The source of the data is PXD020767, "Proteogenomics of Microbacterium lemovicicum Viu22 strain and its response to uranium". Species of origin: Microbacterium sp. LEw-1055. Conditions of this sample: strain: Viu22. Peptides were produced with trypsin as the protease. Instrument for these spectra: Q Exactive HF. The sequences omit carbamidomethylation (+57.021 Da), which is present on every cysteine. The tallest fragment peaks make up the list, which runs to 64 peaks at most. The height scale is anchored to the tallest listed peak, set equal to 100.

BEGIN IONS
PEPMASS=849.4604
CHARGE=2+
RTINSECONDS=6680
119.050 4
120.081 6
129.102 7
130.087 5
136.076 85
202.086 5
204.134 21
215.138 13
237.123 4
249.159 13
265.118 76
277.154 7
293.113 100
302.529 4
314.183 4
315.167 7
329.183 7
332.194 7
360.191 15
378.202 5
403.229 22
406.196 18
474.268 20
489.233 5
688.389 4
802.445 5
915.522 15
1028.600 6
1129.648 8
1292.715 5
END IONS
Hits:
1) YEIYTIINTLAAQGK - secure
PTMs: none
Monoisotopic mass: 1696.9036 Da
Mass error: +1.6 ppm
Matched intensity: 91%
Backbone bonds with an ion: 11 of 14
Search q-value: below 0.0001
Precursor neutral mass: 1696.906 Da
Peak identities: 129.102 y1-H2O, 130.087 y1-NH3, 136.076 immonium Y, 204.134 y2, 215.138 int. TI, 249.159 int. IY-CO, 265.118 a2, 277.154 int. IY, 293.113 b2, 314.183 y3-H2O, 315.167 y3-NH3, 329.183 int. INT, 332.194 y3, 378.202 a3, 403.229 y4, 406.196 b3, 474.268 y5, 688.389 y7, 802.445 y8, 915.522 y9, 1028.600 y10, 1129.648 y11, 1292.715 y12